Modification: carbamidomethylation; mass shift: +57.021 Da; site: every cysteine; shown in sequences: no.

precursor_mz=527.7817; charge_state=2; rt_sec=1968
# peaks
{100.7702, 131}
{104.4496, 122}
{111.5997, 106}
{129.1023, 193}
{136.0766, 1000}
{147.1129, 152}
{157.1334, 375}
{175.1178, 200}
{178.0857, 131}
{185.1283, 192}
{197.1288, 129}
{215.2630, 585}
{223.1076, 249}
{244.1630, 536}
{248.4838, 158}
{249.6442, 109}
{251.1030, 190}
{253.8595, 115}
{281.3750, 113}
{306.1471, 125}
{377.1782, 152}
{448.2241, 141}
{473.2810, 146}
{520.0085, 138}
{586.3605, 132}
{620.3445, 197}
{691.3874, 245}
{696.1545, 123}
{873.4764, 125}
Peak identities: 147.1129 y1, 244.1630 y2, 620.3445 y6, 691.3874 y7, 251.1030 b2, 129.1023 y1-H2O, 873.4764 y9-H2O, 223.1076 a2, 157.1334 int(IA-CO), 185.1283 int(IA), 306.1471 int(AAY), 136.0766 imm. Y
Likeliest peptide: YSIAAYAAPK
P(correct): 99%
Next best: n/a
Theoretical neutral mass: 1053.5495 Da | Precursor mass error: -0.6 ppm | Explained intensity: 57% | Neutral mass: 1053.549 Da | Residues whose order the peaks leave open: Y1-S2, A5-A8

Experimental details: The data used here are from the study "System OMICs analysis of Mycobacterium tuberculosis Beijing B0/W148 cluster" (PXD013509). Biological source: Mycobacterium tuberculosis. Conditions of this sample: material: cells; medium: Middlebrook 7H9 with OADC; extract: whole-cell lysate, in-gel trypsin digest. Digestion was done with trypsin. Spectra from Q Exactive.